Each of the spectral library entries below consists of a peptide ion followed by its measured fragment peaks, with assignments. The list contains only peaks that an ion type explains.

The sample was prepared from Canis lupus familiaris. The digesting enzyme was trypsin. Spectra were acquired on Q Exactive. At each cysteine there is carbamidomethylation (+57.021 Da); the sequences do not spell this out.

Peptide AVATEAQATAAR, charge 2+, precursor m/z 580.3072
    143.118=100% [a2]
    145.097=11% [AT-CO internal]
    155.082=11% [AT-H2O internal]
    171.113=86% [b2]
    173.092=21% [AT internal]
    175.119=17% [y1]
    183.076=2% [EA-H2O internal]
    200.103=3% [AQ internal]
    201.087=3% [EA internal]
    203.102=7% [TE-CO internal]
    213.087=2% [TE-H2O internal]
    231.097=10% [TE internal]
    242.149=23% [b3]
    246.156=4% [y2]
    284.123=17% [ATE-H2O internal]
    302.135=14% [ATE internal]
    317.193=11% [y3]
    325.188=7% [b4-H2O]
    343.197=8% [b4]
    373.173=9% [ATEA internal]
    400.183=2% [EAQA internal]
    418.241=27% [y4]
    454.232=8% [b5-H2O]
    486.249=14% [y10-H2O++]
    489.278=51% [y5]
    600.314=7% [y6-NH3]
    617.336=56% [y6]
    671.343=6% [b7]
    688.374=90% [y7]
    799.407=3% [y8-H2O]
    817.416=64% [y8]
    918.465=62% [y9]
    989.501=86% [y10]
Probability: 99%

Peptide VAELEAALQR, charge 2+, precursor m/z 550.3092
    143.118=64% [a2]
    157.108=2% [y1-H2O]
    171.113=88% [b2]
    173.092=6% [AE-CO internal]
    175.119=19% [y1]
    201.087=22% [AE internal]
    215.139=18% [EL-CO internal]
    225.123=8% [EL-H2O internal]
    243.134=16% [EL internal]
    272.161=7% [a3]
    286.150=3% [y2-NH3]
    300.155=58% [b3]
    303.177=17% [y2]
    314.171=14% [AEL internal]
    385.245=4% [a4]
    399.234=2% [y3-NH3]
    413.239=3% [b4]
    416.261=26% [y3]
    443.213=3% [AELE internal]
    487.298=40% [y4]
    558.336=88% [y5]
    669.371=7% [y6-H2O]
    687.378=100% [y6]
    800.463=74% [y7]
    911.493=12% [y8-H2O]
    929.505=67% [y8]
    1000.543=34% [y9]
Probability: 99%

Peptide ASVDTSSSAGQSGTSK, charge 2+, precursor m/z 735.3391
    159.076=50% [b2]
    217.082=16% [DT internal]
    240.134=29% [b3-H2O]
    373.173=14% [b4]
    392.215=15% [y4]
    479.247=22% [y5]
    664.331=78% [y7]
    822.398=58% [y9]
    909.428=60% [y10]
    996.460=100% [y11]
    1097.512=67% [y12]
    1212.532=61% [y13]
Probability: 99%

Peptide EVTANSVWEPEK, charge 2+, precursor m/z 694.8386
    201.124=100% [a2]
    229.118=14% [b2]
    312.155=20% [b3-H2O]
    373.208=79% [y3]
    484.244=19% [y4-H2O]
    502.251=19% [y4]
    688.330=19% [y5]
    874.427=18% [y7]
    988.469=43% [y8]
Probability: 99%

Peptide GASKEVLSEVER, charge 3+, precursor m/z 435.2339
    129.066=16% [b2]
    175.118=49% [y1]
    216.134=8% [SK internal]
    229.119=8% [EV internal]
    304.161=34% [y2]
    403.229=59% [y3]
    532.273=37% [y4]
    572.303=58% [b6]
    619.305=100% [y5]
Probability: 99%